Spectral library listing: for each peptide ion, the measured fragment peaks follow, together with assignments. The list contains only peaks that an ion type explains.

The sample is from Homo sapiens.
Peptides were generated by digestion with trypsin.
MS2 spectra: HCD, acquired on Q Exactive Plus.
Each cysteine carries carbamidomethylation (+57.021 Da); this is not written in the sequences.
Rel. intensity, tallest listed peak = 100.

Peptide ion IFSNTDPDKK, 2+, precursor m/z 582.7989
mz[120.081]=97.36 [immonium F]
mz[129.102]=41.92 [y(1)-18]
mz[130.086]=21.47 [y(1)-17]
mz[147.113]=27.20 [y(1)]
mz[202.082]=8.12 [internal SN]
mz[213.087]=7.93 [internal DP]
mz[233.164]=100.00 [a(2)]
mz[257.196]=7.26 [y(2)-18]
mz[261.159]=29.13 [b(2)]
mz[275.207]=38.99 [y(2)]
mz[341.181]=34.81 [internal PDK]
mz[452.721]=8.82 [y(8)^2]
mz[469.277]=8.23 [y(4)-18]
mz[487.287]=89.06 [y(4)]
mz[526.255]=10.22 [y(9)^2]
mz[703.361]=10.61 [y(6)]
mz[817.404]=15.98 [y(7)]
mz[887.408]=15.82 [y(8)-17]
mz[904.436]=93.12 [y(8)]
mz[1051.504]=25.98 [y(9)]
Confidence: high

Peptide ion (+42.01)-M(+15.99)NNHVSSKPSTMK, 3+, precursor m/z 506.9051
mz[110.071]=36.87 [immonium H]
mz[129.102]=100.00 [y(1)-18]
mz[130.086]=25.78 [y(1)-17]
mz[147.112]=29.20 [y(1)]
mz[190.053]=50.49 [b(1)]
mz[282.145]=23.49 [y(5)^2]
mz[366.151]=9.55 [internal NNH]
mz[466.227]=11.58 [y(4)]
mz[485.571]=14.17 [precursor-64^3]
mz[491.196]=13.81 [b(4)-64]
mz[551.287]=11.31 [y(10)^2]
mz[555.198]=9.37 [b(4)]
mz[563.285]=61.18 [y(5)]
mz[656.817]=10.78 [y(12)-17^2]
mz[665.325]=17.13 [y(12)^2]
mz[865.444]=26.25 [y(8)]
mz[964.503]=13.09 [y(9)]
Confidence: high